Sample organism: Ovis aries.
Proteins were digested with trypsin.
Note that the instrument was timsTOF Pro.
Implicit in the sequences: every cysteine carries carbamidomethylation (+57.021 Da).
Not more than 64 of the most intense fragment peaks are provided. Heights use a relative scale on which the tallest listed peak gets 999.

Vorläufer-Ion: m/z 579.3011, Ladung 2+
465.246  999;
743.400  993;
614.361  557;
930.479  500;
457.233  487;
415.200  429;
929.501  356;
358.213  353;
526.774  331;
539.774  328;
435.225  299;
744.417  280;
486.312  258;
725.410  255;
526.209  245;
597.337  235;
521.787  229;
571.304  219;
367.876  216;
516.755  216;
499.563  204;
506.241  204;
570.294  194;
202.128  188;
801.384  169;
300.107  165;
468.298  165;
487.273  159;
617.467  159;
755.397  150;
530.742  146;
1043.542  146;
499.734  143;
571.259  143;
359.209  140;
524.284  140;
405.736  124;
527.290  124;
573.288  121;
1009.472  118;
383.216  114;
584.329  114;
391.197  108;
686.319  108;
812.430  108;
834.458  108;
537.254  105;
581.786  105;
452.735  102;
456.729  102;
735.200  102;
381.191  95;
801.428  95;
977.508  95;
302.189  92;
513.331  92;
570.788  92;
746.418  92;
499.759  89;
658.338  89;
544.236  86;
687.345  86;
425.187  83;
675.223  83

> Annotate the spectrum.
358.21 -> y4, 486.31 -> y5 +K, 614.36 -> y6 +Q, 743.40 -> y7 +E, 929.50 -> y8 +W, 465.25 -> y8^2, 521.79 -> y9^2 +L, 415.20 -> b3 +DLW, 544.24 -> b4 +E, 506.24 -> b9^2, 597.34 -> y6-NH3, 456.73 -> y8-NH3^2, 570.29 -> precursor-H2O^2, 570.79 -> precursor-NH3^2

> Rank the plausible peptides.
1) DLWEQKGGPK, probability 99%

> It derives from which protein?
Uncharacterized protein (LSP1, A0AC11EFC6), residues 413 to 422; number of other genes with the same peptide: 1.

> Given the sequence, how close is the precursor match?
The expected m/z is 579.3011, making the error 0.0 ppm.

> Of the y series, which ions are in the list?
y4, y5, y6, y7, y8 and y9.

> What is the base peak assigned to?
At m/z 465.246: y8^2, corresponding to the last 8 residues (WEQKGGPK), charge 2+.